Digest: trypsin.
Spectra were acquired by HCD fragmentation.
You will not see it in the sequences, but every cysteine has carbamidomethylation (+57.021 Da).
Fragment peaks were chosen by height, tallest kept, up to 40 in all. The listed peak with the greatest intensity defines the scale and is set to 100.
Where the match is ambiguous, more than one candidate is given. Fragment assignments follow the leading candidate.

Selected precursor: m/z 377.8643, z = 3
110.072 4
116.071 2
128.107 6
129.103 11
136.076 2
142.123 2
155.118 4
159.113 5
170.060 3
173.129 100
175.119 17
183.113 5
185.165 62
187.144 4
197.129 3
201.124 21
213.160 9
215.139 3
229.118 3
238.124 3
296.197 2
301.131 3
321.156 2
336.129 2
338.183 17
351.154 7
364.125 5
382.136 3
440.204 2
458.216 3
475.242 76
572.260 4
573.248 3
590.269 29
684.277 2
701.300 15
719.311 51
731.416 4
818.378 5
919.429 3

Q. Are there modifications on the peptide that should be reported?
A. No reportable modification.

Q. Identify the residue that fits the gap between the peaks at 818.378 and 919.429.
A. Measured gap 101.051 versus residue mass 101.048: a match to threonine (T).

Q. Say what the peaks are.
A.
- 175.119: y1
- 338.183: y2
- 475.242: y3
- 238.124: y3^2
- 590.269: y4
- 719.311: y5
- 818.378: y6
- 919.429: y7
- 213.160: b2
- 321.156: y2-NH3
- 458.216: y3-NH3
- 572.260: y4-H2O
- 573.248: y4-NH3
- 701.300: y5-H2O
- 351.154: y5-H2O^2
- 296.197: b3-H2O
- 185.165: a2
- 173.129: int TV-CO
- 183.113: int TV-H2O
- 187.144: int IT-CO
- 197.129: int IT-H2O
- 201.124: int TV
- 215.139: int IT
- 229.118: int VE
- 301.131: int HY
- 364.125: int EDH-H2O
- 382.136: int EDH
- 110.072: imm(H)
- 136.076: imm(Y)

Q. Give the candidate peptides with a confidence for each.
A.
* VITVEDHYR (firm)

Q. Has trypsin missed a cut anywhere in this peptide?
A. Zero.